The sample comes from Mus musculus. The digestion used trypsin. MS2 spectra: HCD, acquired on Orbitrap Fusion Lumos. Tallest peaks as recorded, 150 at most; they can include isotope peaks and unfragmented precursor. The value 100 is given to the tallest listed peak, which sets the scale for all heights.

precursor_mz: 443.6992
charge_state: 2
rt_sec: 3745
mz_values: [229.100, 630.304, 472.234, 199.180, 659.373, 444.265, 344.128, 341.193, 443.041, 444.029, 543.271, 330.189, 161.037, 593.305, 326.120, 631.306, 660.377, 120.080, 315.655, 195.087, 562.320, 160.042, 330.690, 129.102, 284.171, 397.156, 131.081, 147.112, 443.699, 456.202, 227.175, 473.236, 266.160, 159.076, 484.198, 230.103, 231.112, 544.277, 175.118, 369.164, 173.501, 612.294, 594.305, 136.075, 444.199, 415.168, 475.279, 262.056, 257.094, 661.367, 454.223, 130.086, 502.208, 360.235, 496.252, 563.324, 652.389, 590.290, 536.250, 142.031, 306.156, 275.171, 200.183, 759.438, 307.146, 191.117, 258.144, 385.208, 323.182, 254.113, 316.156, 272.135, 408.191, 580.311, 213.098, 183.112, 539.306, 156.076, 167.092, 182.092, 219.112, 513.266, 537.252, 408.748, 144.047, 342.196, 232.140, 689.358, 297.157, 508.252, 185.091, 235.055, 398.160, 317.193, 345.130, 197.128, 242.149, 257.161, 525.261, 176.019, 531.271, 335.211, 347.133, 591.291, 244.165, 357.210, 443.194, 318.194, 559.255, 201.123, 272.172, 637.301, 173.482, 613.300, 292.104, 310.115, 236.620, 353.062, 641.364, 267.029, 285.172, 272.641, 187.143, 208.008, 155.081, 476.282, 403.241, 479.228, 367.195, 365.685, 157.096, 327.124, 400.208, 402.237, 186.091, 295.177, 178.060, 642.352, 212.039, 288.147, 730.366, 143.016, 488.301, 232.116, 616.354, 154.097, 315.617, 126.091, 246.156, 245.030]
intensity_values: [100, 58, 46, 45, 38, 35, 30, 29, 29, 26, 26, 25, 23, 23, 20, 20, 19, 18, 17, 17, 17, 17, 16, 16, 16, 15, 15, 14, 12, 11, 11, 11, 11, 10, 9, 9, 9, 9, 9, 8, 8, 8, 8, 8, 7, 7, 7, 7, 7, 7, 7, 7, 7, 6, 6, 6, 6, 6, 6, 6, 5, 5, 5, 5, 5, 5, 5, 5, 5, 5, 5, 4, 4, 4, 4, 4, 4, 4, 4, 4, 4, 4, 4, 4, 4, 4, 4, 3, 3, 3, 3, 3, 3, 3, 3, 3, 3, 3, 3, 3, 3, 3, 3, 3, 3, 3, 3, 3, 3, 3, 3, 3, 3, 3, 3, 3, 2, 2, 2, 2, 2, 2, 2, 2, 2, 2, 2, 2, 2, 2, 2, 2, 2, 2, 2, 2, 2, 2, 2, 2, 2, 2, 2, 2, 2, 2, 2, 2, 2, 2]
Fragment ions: y(1) (147.112), y(2) (284.171), y(3) (341.193), y(4) (472.234), y(4)(2+) (236.620), y(5) (543.271), y(5)(2+) (272.135), y(6) (630.304), y(6)(2+) (315.655), b(2) (257.094), b(3) (344.128), b(4) (415.168), y(1)-18 (129.102), y(1)-17 (130.086), y(2)-18 (266.160), y(3)-18 (323.182), y(4)-18 (454.223), y(6)-18 (612.294), y(6)-17(2+) (307.146), b(3)-18 (326.120), b(4)-18 (397.156), a(2) (229.100), precursor(2+) (443.699), int(SA-28) (131.081), int(SA) (159.076), int(GH-28) (167.092), int(IS-18) (183.112), int(GH) (195.087), int(IS) (201.123), a(2) 13C (230.103), y(2) 13C (285.172), y(6)(2+) 13C (316.156), b(3)-18 13C (327.124), y(3) 13C (342.196), b(3) 13C (345.130), b(4)-18 13C (398.160), precursor(2+) 13C (444.199), y(4) 13C (473.236), y(5) 13C (544.277), y(6)-18 13C (613.300), y(6) 13C (631.306)
Peptide call: C[Pyro-carbamidomethyl]ISAMGHK, probability 0.75; or something unlisted, probability 0.25